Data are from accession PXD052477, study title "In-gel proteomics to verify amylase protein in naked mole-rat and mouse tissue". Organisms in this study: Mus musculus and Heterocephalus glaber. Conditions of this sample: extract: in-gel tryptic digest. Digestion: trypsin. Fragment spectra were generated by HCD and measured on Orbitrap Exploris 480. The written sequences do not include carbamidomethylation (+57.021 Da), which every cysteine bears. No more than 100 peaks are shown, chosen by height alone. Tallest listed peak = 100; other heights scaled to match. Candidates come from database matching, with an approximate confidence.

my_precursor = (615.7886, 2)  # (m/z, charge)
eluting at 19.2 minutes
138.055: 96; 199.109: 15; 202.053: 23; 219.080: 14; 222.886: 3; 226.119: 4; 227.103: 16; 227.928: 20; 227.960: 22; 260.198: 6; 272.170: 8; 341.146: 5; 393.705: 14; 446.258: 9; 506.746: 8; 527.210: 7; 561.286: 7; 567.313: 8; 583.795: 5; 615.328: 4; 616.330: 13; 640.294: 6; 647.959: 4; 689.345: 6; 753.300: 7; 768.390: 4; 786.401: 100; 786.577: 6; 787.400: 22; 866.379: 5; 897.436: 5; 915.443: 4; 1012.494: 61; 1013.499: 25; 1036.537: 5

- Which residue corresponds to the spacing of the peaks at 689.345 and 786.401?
  The match is proline (P): gap 97.056, residue mass 97.053.

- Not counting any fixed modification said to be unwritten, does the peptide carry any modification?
  Yes. Reportable: oxidation on M2.

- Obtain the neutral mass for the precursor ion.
  Taking the proton mass 1.00728 off the m/z and then multiplying by 2 gives 1229.563 Da.

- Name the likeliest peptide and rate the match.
  AM[Oxidation]PEPQDGELK
Estimated probability: 99%

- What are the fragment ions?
  199.109 = internal-PE-CO; 219.080 = b2; 226.119 = internal-PQ; 227.103 = internal-PE; 260.198 = y2; 341.146 = internal-PQD; 393.705 = y7 2+; 446.258 = y4; 506.746 = y9 2+; 527.210 = internal-PQDGE; 561.286 = y5; 640.294 = internal-PQDGEL; 689.345 = y6; 768.390 = y7-H2O; 786.401 = y7; 787.400 = y7 13C; 897.436 = y8-H2O; 915.443 = y8; 1012.494 = y9; 1013.499 = y9 13C

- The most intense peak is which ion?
  You are looking at y7 at m/z 786.401, which corresponds to the last 7 residues (PQDGELK), charge 1+.